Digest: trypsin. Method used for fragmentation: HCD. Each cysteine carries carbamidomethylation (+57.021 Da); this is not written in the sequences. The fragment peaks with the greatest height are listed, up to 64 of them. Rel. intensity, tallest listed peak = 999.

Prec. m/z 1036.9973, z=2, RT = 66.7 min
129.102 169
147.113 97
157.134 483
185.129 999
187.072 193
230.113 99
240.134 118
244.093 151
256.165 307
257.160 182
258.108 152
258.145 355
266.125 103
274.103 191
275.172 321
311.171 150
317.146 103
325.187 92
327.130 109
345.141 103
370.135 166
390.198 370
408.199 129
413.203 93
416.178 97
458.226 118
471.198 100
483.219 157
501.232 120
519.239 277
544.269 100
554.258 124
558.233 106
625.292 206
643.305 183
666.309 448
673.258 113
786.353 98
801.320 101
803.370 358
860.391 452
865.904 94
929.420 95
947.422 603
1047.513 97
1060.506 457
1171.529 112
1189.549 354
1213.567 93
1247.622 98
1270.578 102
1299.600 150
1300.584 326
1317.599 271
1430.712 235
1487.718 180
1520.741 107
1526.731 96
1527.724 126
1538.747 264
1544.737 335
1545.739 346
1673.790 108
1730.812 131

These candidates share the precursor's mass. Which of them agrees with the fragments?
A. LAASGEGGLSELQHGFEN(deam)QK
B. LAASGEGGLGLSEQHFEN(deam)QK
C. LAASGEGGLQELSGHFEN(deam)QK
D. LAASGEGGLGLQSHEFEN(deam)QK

C, which is LAASGEGGLQELSGHFEN(deam)QK. The matched b and y ions number 16 for A, 16 for B, 19 for C and 15 for D.

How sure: very strong, 99%
Ion assignments:
- y1, 147.113
- y2, 275.172
- y3, 390.198
- y4, 519.239
- y5, 666.309
- y6, 803.370
- y7, 860.391
- y8, 947.422
- y9, 1060.506
- y10, 1189.549
- y11, 1317.599
- y13, 1487.718
- y14, 1544.737
- y15, 1673.790
- y16, 1730.812
- y16++, 865.904
- b2, 185.129
- b3, 256.165
- b8, 643.305
- y1-H2O, 129.102
- y2-H2O, 257.160
- y2-NH3, 258.145
- y4-H2O, 501.232
- y8-H2O, 929.420
- y10-H2O, 1171.529
- y11-H2O, 1299.600
- y11-NH3, 1300.584
- y14-H2O, 1526.731
- b4-H2O, 325.187
- b8-H2O, 625.292
- a2, 157.134
- GE internal, 187.072
- AAS internal, 230.113
- N(deam)Q internal, 244.093
- QE internal, 258.108
- SGE internal, 274.103
- ASGE internal, 345.141
- QELS internal, 458.226
- GHFE internal, 471.198
- y14-H2O isotope, 1527.724
- y14 isotope, 1545.739